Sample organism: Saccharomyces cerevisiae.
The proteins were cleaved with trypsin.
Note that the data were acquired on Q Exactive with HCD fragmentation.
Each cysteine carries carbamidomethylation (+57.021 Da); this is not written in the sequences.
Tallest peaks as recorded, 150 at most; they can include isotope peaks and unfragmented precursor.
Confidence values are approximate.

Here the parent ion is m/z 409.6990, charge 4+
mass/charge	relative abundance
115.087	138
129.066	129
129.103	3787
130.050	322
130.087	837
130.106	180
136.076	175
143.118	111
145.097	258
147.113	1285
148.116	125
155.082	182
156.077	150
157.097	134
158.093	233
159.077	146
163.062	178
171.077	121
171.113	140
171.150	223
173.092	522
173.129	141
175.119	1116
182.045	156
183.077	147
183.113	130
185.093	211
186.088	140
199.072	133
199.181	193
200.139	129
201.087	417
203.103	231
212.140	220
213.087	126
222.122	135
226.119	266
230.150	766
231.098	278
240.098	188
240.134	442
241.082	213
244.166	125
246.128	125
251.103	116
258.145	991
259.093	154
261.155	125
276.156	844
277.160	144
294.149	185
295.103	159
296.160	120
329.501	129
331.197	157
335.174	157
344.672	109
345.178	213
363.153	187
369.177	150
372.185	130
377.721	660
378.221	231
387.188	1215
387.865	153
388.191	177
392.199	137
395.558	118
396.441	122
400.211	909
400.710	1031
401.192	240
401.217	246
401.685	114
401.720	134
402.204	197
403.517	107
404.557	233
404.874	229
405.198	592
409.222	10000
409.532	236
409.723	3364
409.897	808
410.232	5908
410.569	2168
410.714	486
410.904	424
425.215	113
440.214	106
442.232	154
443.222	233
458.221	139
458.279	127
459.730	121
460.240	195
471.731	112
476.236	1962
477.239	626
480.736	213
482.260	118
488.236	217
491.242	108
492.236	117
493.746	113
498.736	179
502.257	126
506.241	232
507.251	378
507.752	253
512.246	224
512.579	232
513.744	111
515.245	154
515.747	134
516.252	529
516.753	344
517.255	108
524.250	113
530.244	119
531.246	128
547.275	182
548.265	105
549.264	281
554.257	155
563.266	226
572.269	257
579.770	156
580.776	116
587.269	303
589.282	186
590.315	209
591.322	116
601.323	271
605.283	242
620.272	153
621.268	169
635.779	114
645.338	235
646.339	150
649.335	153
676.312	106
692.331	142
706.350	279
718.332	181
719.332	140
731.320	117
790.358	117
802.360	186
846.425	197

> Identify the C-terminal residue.
It is lysine (K).

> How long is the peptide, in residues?
Length: 14 residues.

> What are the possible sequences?
1. TKTEEEKNAEAEEK (confident)

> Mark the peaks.
129.103 [y1-18] | 130.087 [y1-17] | 130.106 [y1-18 13C] | 147.113 [y1] | 148.116 [y1 13C] | 157.097 [b3-18^2+] | 203.103 [y3^2+] | 212.140 [b2-18] | 230.150 [b2] | 258.145 [y2-18] | 276.156 [y2] | 277.160 [y2 13C] | 331.197 [b3] | 387.188 [y3-18] | 388.191 [y3-18 13C] | 405.198 [y3] | 442.232 [b4-18] | 443.222 [internal EKNA] | 458.221 [y4-18] | 459.730 [y8^2+] | 460.240 [b4] | 471.731 [b8-18^2+] | 476.236 [y4] | 477.239 [y4 13C] | 480.736 [b8^2+] | 488.236 [internal KTEE] | 507.251 [b9-18^2+] | 507.752 [b9-18^2+ 13C] | 512.246 [y13^3+] | 512.579 [y13^3+ 13C] | 515.245 [y9-18^2+] | 515.747 [y9-18^2+ 13C] | 516.252 [b9^2+] | 516.753 [b9^2+ 13C] | 517.255 [b9^2+ 13C2] | 524.250 [y9^2+] | 572.269 [b10-17^2+] | 579.770 [y10-18^2+] | 587.269 [y5-18] | 589.282 [b5] | 605.283 [y5] | 676.312 [y6] | 718.332 [b6] | 719.332 [b6 13C] | 790.358 [y7] | 846.425 [b7]

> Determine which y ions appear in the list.
y1, y2, y3, y4, y5, y6, y7, y8, y9 and y13.